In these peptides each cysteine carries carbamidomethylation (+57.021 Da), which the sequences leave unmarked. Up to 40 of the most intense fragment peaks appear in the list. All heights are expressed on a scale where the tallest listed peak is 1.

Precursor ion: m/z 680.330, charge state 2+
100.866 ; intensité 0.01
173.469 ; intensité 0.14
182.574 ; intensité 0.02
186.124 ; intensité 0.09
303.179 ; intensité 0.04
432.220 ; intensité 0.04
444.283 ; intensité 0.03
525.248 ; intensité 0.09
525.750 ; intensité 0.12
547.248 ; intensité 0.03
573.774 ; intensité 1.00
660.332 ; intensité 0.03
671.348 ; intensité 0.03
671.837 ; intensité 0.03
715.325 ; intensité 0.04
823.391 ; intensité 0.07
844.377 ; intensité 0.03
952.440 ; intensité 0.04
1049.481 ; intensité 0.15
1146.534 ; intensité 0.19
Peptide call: NVPPEYLDEQR
Estimated confidence: 99%
Molecular formula: C59H90N16O21 | Intensity explained: 86% | Backbone bonds with an ion: 8 of 10 | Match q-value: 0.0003 | Protein match: RNA-binding protein (rmn1, B6K5G4) | Species: Schizosaccharomyces japonicus | Stretches of unproven order: N1-V2, Q10-R11
Interpreted peaks:
100.866 ; intensité 0.01 <n/a>
173.469 ; intensité 0.14 <n/a>
182.574 ; intensité 0.02 <n/a>
186.124 ; intensité 0.09 <a2+>
303.179 ; intensité 0.04 <y2+>
432.220 ; intensité 0.04 <y3+>
444.283 ; intensité 0.03 <n/a>
525.248 ; intensité 0.09 <y8++>
525.750 ; intensité 0.12 <y8++ M+1>
547.248 ; intensité 0.03 <y4+>
573.774 ; intensité 1.00 <y9++>
660.332 ; intensité 0.03 <y5+>
671.348 ; intensité 0.03 <n/a>
671.837 ; intensité 0.03 <n/a>
715.325 ; intensité 0.04 <internal PPEYLD>
823.391 ; intensité 0.07 <y6+>
844.377 ; intensité 0.03 <n/a>
952.440 ; intensité 0.04 <y7+>
1049.481 ; intensité 0.15 <y8+>
1146.534 ; intensité 0.19 <y9+>

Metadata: Species sampled: Schizosaccharomyces japonicus. The study asks which proteins stably or transiently associate with the nuclear poly(A)-binding protein Pab2 in fission yeast Schizosaccharomyces japonicus, as part of work on Pab2's role in centromeric heterochromatin. Biotinylated proteins from a strain expressing Pab2-TurboID were compared with those from the untagged parental strain. Sample conditions: material: vegetative cells; genotype: Pab2-TurboID fusion; treatment: bait: Pab2-TurboID proximity labeling; extract: streptavidin enrichment of biotinylated proteins. For digestion, trypsin was used. How were the spectra acquired? On Orbitrap Fusion, using HCD.